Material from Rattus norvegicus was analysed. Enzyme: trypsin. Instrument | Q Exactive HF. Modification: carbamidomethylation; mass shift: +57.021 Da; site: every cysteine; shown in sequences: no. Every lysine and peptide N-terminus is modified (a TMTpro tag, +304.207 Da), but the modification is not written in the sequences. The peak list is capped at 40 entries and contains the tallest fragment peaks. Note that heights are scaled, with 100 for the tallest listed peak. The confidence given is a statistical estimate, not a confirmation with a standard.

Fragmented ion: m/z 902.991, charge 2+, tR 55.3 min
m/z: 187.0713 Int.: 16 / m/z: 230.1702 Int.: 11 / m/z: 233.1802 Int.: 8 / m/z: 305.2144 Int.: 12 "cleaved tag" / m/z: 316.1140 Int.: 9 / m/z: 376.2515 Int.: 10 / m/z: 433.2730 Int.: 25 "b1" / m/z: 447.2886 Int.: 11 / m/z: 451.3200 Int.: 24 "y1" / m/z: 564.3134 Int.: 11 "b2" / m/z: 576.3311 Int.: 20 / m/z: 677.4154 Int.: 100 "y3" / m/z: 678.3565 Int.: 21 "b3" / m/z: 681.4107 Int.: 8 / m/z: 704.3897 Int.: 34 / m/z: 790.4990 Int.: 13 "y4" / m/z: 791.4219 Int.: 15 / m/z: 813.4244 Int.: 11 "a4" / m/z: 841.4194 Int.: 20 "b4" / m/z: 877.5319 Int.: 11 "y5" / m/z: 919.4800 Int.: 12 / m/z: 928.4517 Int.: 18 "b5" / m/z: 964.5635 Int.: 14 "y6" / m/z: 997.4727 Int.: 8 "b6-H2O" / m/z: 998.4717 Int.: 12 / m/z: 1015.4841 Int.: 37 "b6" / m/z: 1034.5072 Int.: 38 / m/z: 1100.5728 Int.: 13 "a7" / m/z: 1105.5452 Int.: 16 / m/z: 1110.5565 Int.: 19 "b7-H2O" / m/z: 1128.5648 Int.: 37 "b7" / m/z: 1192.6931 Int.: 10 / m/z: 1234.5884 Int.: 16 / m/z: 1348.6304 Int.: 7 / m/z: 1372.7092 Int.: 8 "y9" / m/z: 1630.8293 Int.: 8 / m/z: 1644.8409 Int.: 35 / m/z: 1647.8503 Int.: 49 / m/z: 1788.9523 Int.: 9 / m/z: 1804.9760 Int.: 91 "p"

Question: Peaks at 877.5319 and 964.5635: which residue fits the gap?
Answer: The difference is 87.0316, which corresponds to serine (S), residue mass 87.0320.

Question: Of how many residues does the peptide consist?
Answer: It contains 10 residues.

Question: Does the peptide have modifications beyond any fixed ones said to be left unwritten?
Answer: Modifications to report: none.

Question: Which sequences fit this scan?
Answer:
* QMNYSSLPEK 99%

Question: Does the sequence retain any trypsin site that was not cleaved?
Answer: No.

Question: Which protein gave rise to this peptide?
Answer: Ras-related protein Rap-2 (Rap2c, A6JMT3), residues 163 to 172.